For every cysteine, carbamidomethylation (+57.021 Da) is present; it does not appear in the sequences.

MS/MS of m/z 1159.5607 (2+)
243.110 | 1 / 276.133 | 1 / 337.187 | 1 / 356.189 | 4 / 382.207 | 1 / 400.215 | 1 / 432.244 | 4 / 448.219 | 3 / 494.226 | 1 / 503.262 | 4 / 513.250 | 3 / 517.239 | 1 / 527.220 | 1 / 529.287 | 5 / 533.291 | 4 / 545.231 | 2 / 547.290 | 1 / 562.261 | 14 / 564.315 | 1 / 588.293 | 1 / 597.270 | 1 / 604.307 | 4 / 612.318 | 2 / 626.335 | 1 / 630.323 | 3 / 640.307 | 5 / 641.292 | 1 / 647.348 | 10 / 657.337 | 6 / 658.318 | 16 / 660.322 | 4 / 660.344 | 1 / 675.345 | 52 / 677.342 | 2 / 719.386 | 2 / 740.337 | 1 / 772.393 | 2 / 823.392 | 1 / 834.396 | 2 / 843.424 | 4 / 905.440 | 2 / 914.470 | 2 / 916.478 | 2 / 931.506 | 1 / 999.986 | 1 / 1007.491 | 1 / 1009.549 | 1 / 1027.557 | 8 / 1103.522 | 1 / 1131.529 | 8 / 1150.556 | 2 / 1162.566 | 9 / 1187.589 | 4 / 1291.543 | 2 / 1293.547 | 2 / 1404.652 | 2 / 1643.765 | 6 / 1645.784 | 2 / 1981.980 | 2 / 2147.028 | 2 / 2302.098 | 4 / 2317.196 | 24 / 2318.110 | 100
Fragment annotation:
432.244	y(4)
533.291	y(5) +T
834.396	y(7) +DW
905.440	y(8) +A
1131.529	y(10) +PE
1291.543	y(11) +C
1404.652	y(12) +L
1643.765	y(15) +PAA
999.986	y(18) 2+ +QNI
448.219	b(4)
562.261	b(5) +N
675.345	b(6) +I
772.393	b(7) +P
843.424	b(8) +A
914.470	b(9) +A
1027.557	b(10) +L
1187.589	b(11) +C
545.231	b(5)-NH3
657.337	b(6)-H2O
658.318	b(6)-NH3
1009.549	b(10)-H2O
647.348	a(6)
1150.556	parent-H2O 2+
2318.110	parent
243.110	internal QN
276.133	internal FQ
356.189	internal QNI
503.262	internal FQNI
513.250	internal PAALC
Best match: ATFQNIPAALCPEADWTGDLK
Reliability: 99%
Not ruled out: none
Modified residues: only the fixed ones | Chemical formula: C103H156N26O33S | Mass error: +0.8 ppm | Order not shown by the fragments: A1-F3, P12-E13, D15-W16, G18-K21

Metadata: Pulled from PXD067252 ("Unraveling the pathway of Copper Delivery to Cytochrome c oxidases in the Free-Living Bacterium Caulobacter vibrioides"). The biological source of the sample is Caulobacter vibrioides NA1000. Experimental condition: strain: NA1000; material: whole cells. Digested with trypsin. Instrument: timsTOF Pro.